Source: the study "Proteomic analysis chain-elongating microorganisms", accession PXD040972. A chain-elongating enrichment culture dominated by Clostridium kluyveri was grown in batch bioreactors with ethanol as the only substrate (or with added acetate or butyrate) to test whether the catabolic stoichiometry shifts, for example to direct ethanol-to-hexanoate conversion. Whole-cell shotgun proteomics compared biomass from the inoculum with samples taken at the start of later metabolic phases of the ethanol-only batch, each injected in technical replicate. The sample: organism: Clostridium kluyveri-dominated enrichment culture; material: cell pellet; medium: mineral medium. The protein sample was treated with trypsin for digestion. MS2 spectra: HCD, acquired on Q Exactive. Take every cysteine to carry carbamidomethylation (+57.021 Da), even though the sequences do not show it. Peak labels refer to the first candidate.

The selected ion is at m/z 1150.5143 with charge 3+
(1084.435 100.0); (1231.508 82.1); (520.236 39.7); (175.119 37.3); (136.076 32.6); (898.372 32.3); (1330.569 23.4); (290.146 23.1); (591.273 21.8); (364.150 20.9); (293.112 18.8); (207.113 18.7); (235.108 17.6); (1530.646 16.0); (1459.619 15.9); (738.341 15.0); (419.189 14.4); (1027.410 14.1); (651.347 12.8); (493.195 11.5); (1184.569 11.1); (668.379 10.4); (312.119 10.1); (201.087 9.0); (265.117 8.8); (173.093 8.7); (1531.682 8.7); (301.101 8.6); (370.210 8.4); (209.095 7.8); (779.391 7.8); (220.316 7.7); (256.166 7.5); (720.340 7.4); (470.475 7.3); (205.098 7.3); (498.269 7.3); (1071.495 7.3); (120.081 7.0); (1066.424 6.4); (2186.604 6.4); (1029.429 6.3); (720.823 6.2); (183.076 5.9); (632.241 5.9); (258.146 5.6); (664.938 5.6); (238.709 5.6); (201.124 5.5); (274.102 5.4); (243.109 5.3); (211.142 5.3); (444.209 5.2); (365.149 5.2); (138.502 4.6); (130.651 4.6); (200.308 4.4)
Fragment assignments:
mz,ion
175.12,y1 +R
290.15,y2 +D
419.19,y3 +E
520.24,y4 +T
591.27,y5 +A
738.34,y6 +F
898.37,y7 +C
1027.41,y8 +E
1084.44,y9 +G
1231.51,y10 +F
1330.57,y11 +V
1459.62,y12 +E
1530.65,y13 +A
256.17,b3 +AAI
370.21,b4 +N
498.27,b5 +Q
668.38,b7 +GL
1071.50,b10 +QCD
1184.57,b11 +I
720.34,y6-H2O
1066.42,y9-H2O
1531.68,y27-H2O^2
651.35,b7-NH3
173.09,int. AT
183.08,int. EA-H2O
201.09,int. EA
205.10,int. FG
207.11,int. AY-CO
235.11,int. AY
243.11,int. NQ
258.15,int. TGV
265.12,int. YE-CO
274.10,int. DTG
293.11,int. YE
364.15,int. AYE
493.20,int. YEAE
120.08,immonium F
136.08,immonium Y
First choice: AAINQGLQCDIDTGVAYEAEVFGECFATEDR (prob. 99%)
Modifications: only the fixed ones
Elemental formula: C146H221N39O54S2
Calculated mass: 3448.5188 Da
Error: +0.7 ppm
Explained intensity: 85%
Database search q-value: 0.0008
Observed mass: 3448.521 Da
Residues whose order the peaks leave open: A1-I3, G6-L7, Q8-D10, D12-E18